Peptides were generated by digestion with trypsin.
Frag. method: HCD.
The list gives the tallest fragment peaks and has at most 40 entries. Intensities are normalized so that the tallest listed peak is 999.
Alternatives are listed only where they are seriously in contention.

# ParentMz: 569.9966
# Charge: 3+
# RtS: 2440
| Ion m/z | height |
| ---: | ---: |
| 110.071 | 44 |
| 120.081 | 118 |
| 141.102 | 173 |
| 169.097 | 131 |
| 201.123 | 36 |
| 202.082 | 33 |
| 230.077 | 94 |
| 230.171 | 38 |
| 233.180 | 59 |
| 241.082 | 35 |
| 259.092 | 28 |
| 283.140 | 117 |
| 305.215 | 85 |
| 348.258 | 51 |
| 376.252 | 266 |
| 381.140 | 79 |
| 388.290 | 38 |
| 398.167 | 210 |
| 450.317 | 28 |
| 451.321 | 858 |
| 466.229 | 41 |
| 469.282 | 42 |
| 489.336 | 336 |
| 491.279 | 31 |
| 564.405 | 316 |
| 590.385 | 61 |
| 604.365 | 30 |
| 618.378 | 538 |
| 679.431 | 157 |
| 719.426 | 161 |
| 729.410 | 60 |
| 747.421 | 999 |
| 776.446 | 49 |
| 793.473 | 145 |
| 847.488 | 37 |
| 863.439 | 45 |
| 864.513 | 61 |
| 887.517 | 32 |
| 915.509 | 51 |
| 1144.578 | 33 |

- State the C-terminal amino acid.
  K = lysine.

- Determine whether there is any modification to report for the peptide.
  Yes: a TMTpro tag on the N-terminus and a TMTpro tag on K10.

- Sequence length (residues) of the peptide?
  The peptide has 10 residues.

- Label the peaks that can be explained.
  141.10 → int. PA-CO
169.10 → int. PA
202.08 → int. ND-CO
230.08 → int. ND
241.08 → int. EE-H2O
259.09 → int. EE
283.14 → int. PAN
305.22 → cleaved tag
348.26 → a1
376.25 → b1
398.17 → int. PAND
451.32 → y1
489.34 → b2
564.41 → y2
590.39 → a3
618.38 → b3
679.43 → y3
719.43 → a4
729.41 → b4-H2O
747.42 → b4
776.45 → y4-NH3
793.47 → y4
847.49 → y5-NH3
864.51 → y5
887.52 → a6
915.51 → b6
1144.58 → b8

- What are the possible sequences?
  (+304.21)-ALEEPANDIK(+304.21), probability 99%

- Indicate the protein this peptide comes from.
  Endothelial cell-selective adhesion molecule (ESAM, Q96AP7), residues 277 to 286.

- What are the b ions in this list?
  b1, b2, b3, b4, b6 and b8.

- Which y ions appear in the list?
  y1, y2, y3, y4 and y5.